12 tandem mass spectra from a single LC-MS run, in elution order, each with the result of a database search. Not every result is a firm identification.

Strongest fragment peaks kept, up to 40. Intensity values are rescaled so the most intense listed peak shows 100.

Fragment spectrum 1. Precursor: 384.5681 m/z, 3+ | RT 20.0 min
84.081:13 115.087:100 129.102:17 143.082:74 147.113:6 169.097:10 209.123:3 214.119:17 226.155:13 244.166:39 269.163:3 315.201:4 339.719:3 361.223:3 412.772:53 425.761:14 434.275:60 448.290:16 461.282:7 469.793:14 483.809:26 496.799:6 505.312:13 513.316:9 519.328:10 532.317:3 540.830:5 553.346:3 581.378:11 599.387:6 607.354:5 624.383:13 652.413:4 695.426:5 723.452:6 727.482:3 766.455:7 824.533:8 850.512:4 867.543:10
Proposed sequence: AAAPAKK[Carbamidomethyl]AAAPK
Probability: 50%
Alternatives: AAAPAK[Carbamidomethyl]KAAAPK 15%; AAAAPK[Carbamidomethyl]KAAAPK 5%
Ions assigned (top candidate): {"147.113": "y(1)+", "244.166": "y(2)+", "315.201": "y(3)+", "469.793": "y(9)++", "505.312": "y(10)++", "540.830": "y(11)++", "143.082": "b(2)+", "214.119": "b(3)+", "695.426": "b(7)+", "766.455": "b(8)+", "129.102": "y(1)-H2O+", "226.155": "y(2)-H2O+", "461.282": "y(9)-NH3++", "496.799": "y(10)-NH3++", "532.317": "y(11)-NH3++", "115.087": "a(2)+", "169.097": "int. AP", "553.346": "int. PAKK[Carbamidomethyl]A", "624.383": "int. PAKK[Carbamidomethyl]AA", "84.081": "immonium K-NH3"}

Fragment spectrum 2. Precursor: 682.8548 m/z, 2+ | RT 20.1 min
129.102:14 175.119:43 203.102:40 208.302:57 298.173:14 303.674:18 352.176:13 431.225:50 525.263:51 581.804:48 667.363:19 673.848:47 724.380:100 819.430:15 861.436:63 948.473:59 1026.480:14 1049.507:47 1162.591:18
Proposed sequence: TTITSHGGQIH[Carbamidomethyl]R
Probability: 70%
Ions assigned: {"175.119": "y(1)+", "667.363": "y(5)+", "724.380": "y(6)+", "861.436": "y(7)+", "431.225": "y(7)++", "948.473": "y(8)+", "1049.507": "y(9)+", "525.263": "y(9)++", "1162.591": "y(10)+", "581.804": "y(10)++", "203.102": "b(2)+", "352.176": "y(2)-NH3+", "298.173": "b(3)-H2O+", "673.848": "precursor-H2O++"}

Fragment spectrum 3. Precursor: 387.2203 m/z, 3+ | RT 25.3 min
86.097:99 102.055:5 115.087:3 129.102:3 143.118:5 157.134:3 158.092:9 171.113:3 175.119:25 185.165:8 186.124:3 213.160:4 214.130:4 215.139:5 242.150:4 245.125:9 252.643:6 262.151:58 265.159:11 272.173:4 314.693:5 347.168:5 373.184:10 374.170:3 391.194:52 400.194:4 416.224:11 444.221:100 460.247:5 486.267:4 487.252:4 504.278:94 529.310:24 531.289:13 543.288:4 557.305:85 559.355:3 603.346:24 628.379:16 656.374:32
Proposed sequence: GRTE[Methyl]VVLESR
Probability: 30%
Alternatives: GR[Methyl]TEVVLESR 10%
Too few site-determining ions to place the modification firmly.
Ions assigned (top candidate): {"175.119": "y(1)+", "262.151": "y(2)+", "391.194": "y(3)+", "504.278": "y(4)+", "252.643": "y(4)++", "603.346": "y(5)+", "214.130": "b(2)+", "158.092": "b(3)++", "557.305": "b(5)+", "656.374": "b(6)+", "245.125": "y(2)-NH3+", "373.184": "y(3)-H2O+", "374.170": "y(3)-NH3+", "486.267": "y(4)-H2O+", "487.252": "y(4)-NH3+", "529.310": "a(5)+", "628.379": "a(6)+", "185.165": "int. VL-CO", "213.160": "int. VL", "86.097": "immonium L/I", "102.055": "immonium E"}

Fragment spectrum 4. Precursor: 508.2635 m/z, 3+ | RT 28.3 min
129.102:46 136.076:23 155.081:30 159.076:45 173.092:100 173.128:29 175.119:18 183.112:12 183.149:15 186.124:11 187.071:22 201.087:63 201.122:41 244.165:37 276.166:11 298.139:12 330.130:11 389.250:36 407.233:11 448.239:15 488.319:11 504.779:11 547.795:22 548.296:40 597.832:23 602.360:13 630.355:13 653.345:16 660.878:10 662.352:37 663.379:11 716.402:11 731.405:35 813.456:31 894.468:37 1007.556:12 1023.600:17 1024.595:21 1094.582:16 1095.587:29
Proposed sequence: AEEVSLYTTREPK
Probability: 99%
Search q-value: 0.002; Peptide ends: one end was not made by the enzyme
Ions assigned: {"244.165": "y(2)+", "630.355": "y(5)+", "731.405": "y(6)+", "894.468": "y(7)+", "1007.556": "y(8)+", "1094.582": "y(9)+", "547.795": "y(9)++", "201.087": "b(2)+", "330.130": "b(3)+", "129.102": "y(1)-H2O+", "173.092": "a(2)+", "136.076": "immonium Y"}

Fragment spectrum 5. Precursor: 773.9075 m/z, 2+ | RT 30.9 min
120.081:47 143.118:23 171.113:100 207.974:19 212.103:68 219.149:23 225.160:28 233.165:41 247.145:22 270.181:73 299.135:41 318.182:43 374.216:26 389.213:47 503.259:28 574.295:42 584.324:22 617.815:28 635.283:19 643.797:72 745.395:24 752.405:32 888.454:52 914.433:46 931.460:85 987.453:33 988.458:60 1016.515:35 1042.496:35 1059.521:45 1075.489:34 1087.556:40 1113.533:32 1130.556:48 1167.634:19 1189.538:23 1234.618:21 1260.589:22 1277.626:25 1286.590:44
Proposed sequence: VAVFAQGEK[Carbamyl]AEQAR
Probability: 90%
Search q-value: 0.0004
Ions assigned: {"374.216": "y(3)+", "503.259": "y(4)+", "574.295": "y(5)+", "745.395": "y(6)+", "931.460": "y(8)+", "1059.521": "y(9)+", "1130.556": "y(10)+", "1277.626": "y(11)+", "171.113": "b(2)+", "270.181": "b(3)+", "914.433": "y(8)-NH3+", "1042.496": "y(9)-NH3+", "1113.533": "y(10)-NH3+", "1260.589": "y(11)-NH3+", "143.118": "a(2)+", "219.149": "int. VF-CO", "247.145": "int. VF", "318.182": "int. AVF", "120.081": "immonium F"}

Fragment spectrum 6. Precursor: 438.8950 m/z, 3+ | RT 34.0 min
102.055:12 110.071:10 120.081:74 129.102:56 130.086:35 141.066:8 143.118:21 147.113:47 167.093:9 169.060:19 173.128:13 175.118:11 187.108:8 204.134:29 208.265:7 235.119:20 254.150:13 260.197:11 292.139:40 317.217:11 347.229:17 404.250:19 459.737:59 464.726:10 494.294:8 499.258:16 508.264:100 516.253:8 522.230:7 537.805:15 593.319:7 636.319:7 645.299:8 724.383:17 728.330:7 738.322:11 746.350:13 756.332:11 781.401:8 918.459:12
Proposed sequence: EGLPH[Carbamidomethyl]ETFSLK
Probability: 45%
Alternatives: EGLPHE[Carbamidomethyl]TFSLK 20%
Too few site-determining ions to place the modification firmly.
Ions assigned (top candidate): {"147.113": "y(1)+", "260.197": "y(2)+", "347.229": "y(3)+", "494.294": "y(4)+", "724.383": "y(6)+", "918.459": "y(7)+", "459.737": "y(7)++", "508.264": "y(8)++", "593.319": "y(10)++", "129.102": "y(1)-H2O+", "130.086": "y(1)-NH3+", "499.258": "y(8)-H2O++", "169.060": "b(2)-H2O+", "102.055": "a(1)+", "292.139": "int. PH[Carbamidomethyl]", "522.230": "int. PH[Carbamidomethyl]ET", "756.332": "int. PH[Carbamidomethyl]ETFS", "110.071": "immonium H", "120.081": "immonium F"}

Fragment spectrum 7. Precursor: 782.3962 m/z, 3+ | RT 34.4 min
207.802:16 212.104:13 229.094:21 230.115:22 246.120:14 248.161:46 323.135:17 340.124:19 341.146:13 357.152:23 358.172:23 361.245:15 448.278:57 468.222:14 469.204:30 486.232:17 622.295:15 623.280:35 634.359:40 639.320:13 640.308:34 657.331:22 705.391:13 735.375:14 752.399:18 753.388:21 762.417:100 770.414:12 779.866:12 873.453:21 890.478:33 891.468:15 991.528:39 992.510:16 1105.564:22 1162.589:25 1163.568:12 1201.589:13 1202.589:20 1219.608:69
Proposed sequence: unidentified

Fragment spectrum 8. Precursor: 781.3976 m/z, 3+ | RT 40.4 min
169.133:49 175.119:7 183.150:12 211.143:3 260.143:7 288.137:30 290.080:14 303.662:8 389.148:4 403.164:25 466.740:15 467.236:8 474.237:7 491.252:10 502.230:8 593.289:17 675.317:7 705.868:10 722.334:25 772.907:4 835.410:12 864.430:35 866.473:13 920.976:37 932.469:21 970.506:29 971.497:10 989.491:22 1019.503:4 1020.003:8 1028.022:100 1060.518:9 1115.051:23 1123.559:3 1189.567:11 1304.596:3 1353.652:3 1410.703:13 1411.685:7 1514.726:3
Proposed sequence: [Carbamyl]-IMDVLGRPIDEAGPIESETTR
Probability: 70%
Ions assigned: {"175.119": "y(1)+", "593.289": "y(5)+", "722.334": "y(6)+", "835.410": "y(7)+", "932.469": "y(8)+", "466.740": "y(8)++", "989.491": "y(9)+", "1060.518": "y(10)+", "1189.567": "y(11)+", "1304.596": "y(12)+", "1514.726": "y(14)+", "864.430": "y(16)++", "920.976": "y(17)++", "970.506": "y(18)++", "1028.022": "y(19)++", "288.137": "b(2)+", "403.164": "b(3)+", "502.230": "b(4)+", "1410.703": "b(13)+", "1019.503": "y(19)-NH3++", "260.143": "a(2)+", "474.237": "a(4)+", "183.150": "int. PI-CO", "211.143": "int. PI", "1020.003": "y(19)-NH3++ iso1"}

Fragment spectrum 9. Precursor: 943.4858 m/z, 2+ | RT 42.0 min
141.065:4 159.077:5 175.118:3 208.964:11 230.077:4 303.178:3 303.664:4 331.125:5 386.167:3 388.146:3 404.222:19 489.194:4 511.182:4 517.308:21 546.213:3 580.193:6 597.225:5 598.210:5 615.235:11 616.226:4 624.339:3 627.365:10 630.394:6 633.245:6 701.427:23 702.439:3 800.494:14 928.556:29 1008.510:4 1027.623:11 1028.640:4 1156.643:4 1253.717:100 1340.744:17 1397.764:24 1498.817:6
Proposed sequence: none found

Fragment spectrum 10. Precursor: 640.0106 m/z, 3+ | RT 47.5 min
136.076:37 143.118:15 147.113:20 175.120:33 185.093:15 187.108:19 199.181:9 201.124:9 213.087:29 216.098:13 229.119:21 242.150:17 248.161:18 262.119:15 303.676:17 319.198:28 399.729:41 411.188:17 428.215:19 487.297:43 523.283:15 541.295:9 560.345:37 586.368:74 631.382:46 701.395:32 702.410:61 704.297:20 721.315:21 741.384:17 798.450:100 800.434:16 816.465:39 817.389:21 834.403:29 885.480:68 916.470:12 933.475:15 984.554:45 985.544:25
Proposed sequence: QNYSDLLVVSPDVGGVVR with an M+1 precursor
Probability: 99%
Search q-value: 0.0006
Ions assigned: {"175.120": "y(1)+", "487.297": "y(5)+", "586.368": "y(6)+", "701.395": "y(7)+", "798.450": "y(8)+", "399.729": "y(8)++", "885.480": "y(9)+", "984.554": "y(10)+", "721.315": "b(6)+", "834.403": "b(7)+", "933.475": "b(8)+", "704.297": "b(6)-NH3+", "817.389": "b(7)-NH3+", "185.093": "int. SP", "187.108": "int. VS", "201.124": "int. DL-CO", "213.087": "int. PD", "229.119": "int. DL", "136.076": "immonium Y"}

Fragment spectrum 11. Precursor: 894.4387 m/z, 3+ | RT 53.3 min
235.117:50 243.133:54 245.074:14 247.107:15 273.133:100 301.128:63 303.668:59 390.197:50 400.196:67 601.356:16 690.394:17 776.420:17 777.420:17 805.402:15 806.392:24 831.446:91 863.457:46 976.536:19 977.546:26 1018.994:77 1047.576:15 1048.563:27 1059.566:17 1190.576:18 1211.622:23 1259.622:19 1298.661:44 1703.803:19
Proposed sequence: NWVMIPHVTNNDEADITELEALR with an M+1 precursor
Probability: 90%
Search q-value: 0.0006
Ions assigned: {"601.356": "y(5)+", "831.446": "y(7)+", "1059.566": "y(9)+", "1259.622": "y(11)+", "1703.803": "y(15)+", "1018.994": "y(18)++", "1190.576": "y(21)++", "301.128": "b(2)+", "400.196": "b(3)+", "273.133": "a(2)+", "235.117": "int. PH", "243.133": "int. EL", "245.074": "int. DE"}

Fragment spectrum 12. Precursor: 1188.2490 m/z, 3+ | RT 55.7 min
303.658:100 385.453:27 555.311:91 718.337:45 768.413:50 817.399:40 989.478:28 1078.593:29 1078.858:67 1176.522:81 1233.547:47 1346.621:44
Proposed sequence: VAVADVVNPETQETLYESGTLLDETAVEDIE[Carbamidomethyl]R
Probability: 15%
Alternatives: VAVADVVNPETQETLYESGTLLDETAVED[Carbamidomethyl]IER 15%; VAVADVVNPETQETLYESGTLLDETAVE[Carbamidomethyl]DIER 10%
Too few site-determining ions to place the modification firmly.
Ions assigned (top candidate): {"718.337": "y(5)+", "817.399": "y(6)+", "989.478": "y(8)+", "1233.547": "y(10)+", "1346.621": "y(11)+", "555.311": "b(6)+", "768.413": "b(8)+"}

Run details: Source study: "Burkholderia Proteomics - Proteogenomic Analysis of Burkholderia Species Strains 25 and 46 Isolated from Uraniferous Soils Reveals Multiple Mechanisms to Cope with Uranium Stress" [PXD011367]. Source organism: Burkholderia sp. H5.7(2011). Experimental condition: strain: SRS-46; genome: SAMN08567954; material: cells; treatment: uranyl nitrate; dose: 1000 µM uranium; time: 1 day; medium: 4 M medium with 0.04% yeast extract. Protease: trypsin. Which instrument? Q Exactive.